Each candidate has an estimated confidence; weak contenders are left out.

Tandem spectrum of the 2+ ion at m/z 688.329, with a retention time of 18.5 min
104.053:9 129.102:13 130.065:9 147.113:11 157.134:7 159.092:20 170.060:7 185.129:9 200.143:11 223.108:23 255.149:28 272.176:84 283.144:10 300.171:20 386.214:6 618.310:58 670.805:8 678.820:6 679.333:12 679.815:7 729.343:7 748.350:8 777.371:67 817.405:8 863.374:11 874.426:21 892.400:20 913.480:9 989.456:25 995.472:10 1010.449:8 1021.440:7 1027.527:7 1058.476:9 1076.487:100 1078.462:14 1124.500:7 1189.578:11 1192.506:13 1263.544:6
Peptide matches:
  WLSN(deam)GAQPSDTAK, secure
Mods: deamidation on N4; Backbone bonds with an ion: 7 of 12; Species: Cellulophaga lytica; Neutral mass: 1374.643 Da
What each peak is:
  129.10 y1-H2O
  147.11 y1
  159.09 immonium W
  272.18 a2
  300.17 b2
  618.31 y6
  679.82 p-NH3++
  729.34 y7-NH3
  817.41 y8
  874.43 y9
  989.46 y10
  1058.48 y11-H2O
  1076.49 y11
  1189.58 y12

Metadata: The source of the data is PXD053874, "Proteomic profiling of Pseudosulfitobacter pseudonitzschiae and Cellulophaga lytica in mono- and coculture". Organisms in this study: Cellulophaga lytica and Pseudosulfitobacter pseudonitzschiae. Sample conditions: material: cells from agar colonies; medium: RMAR agar (1.2% agar). Enzyme used for proteolysis: trypsin. The spectra come from Orbitrap Exploris 480, and fragmentation was by HCD.